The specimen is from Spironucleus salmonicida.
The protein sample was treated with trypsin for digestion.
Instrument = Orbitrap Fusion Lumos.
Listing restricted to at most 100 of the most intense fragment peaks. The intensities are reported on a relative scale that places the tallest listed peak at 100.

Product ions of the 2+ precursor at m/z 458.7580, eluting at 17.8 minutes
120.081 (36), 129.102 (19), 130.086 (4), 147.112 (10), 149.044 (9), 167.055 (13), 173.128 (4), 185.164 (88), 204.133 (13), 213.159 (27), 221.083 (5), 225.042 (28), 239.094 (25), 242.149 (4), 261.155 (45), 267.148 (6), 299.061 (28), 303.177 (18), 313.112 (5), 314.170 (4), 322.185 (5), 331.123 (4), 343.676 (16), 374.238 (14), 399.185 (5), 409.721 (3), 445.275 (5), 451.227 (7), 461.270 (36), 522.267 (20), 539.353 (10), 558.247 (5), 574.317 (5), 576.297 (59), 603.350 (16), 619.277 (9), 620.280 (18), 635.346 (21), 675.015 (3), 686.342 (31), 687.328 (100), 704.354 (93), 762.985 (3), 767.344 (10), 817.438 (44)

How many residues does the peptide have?
Length: 9 residues.

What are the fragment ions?
* 147.112 = y1 +K
* 204.133 = y2 +G
* 261.155 = y3 +G
* 374.238 = y4 +L
* 461.270 = y5 +S
* 576.297 = y6 +D
* 704.354 = y7 +Q
* 817.438 = y8 +L
* 213.159 = b2 +VL
* 129.102 = y1-H2O
* 130.086 = y1-NH3
* 686.342 = y7-H2O
* 687.328 = y7-NH3
* 343.676 = y7-H2O²⁺
* 185.164 = a2
* 242.149 = internal LQ
* 313.112 = internal QDS-H2O
* 331.123 = internal QDS

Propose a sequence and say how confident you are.
#1 VLQDSLGGK | 0.99

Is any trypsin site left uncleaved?
Zero missed sites.

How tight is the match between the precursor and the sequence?
-1.2 ppm, based on a calculated m/z of 458.7585.